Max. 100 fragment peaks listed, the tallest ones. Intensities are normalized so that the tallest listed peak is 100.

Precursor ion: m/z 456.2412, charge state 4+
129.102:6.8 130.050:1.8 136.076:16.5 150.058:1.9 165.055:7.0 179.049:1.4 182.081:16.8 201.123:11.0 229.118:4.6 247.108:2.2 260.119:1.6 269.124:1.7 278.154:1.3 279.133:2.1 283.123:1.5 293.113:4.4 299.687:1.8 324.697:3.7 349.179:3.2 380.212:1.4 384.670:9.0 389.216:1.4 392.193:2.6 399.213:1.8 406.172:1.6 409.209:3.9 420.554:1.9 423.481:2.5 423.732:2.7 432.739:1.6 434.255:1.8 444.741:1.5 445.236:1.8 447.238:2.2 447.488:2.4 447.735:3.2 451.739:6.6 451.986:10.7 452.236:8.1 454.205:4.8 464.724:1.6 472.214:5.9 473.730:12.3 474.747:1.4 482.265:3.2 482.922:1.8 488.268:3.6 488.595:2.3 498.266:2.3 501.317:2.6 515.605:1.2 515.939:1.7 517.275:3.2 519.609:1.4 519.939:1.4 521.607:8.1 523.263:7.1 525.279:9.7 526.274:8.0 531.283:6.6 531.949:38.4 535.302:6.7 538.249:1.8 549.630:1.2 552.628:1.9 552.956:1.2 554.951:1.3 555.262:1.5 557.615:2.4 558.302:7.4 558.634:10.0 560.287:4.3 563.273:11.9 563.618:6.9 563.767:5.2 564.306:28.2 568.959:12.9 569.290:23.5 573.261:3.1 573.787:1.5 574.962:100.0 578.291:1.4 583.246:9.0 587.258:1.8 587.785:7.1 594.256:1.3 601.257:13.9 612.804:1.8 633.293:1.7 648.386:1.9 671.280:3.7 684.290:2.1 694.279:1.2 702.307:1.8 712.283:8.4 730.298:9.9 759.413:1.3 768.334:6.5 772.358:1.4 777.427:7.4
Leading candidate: VETKRRC(cam)DELTRKM [secure, 99%]
Modifications: carbamidomethylation on C7; Calculated monoisotopic mass: 1820.9349 Da; Bonds covered: 9 of 13; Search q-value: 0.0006; Protein: Probable ATP-dependent RNA helicase DDX5 (DDX5, P17844); Position in protein: 348-361; Organism: Homo sapiens; Measured neutral mass: 1820.936 Da; Peptide ends: one end was not made by the enzyme
Identified fragments: 150.058 is y1+; 201.123 is a2+; 229.118 is b2+; 278.154 is y2+; 324.697 is y5++; 349.179 is b8+++; 380.212 is y6-H2O++; 389.216 is y6++; 392.193 is b9+++; 399.213 is y12++++; 434.255 is y3+; 451.739 is precursor-H2O++++; 451.986 is precursor-NH3++++; 452.236 is precursor-NH3++++ M+1; 498.266 is y11+++; 515.605 is b12+++; 515.939 is b12+++ M+1; 523.263 is b8++; 531.949 is y12+++; 535.302 is y4+; 558.302 is b13+++; 558.634 is b13+++ M+1; 574.962 is y13+++; 587.785 is b9++; 648.386 is y5+; 759.413 is y6-H2O+; 777.427 is y6+

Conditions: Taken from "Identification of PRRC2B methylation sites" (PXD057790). Sample from Homo sapiens. Sample conditions: strain: HEK 293T; extract: chymotrypsin digest. The digestion used chymotrypsin. Instrument: Q Exactive (fragmentation by HCD).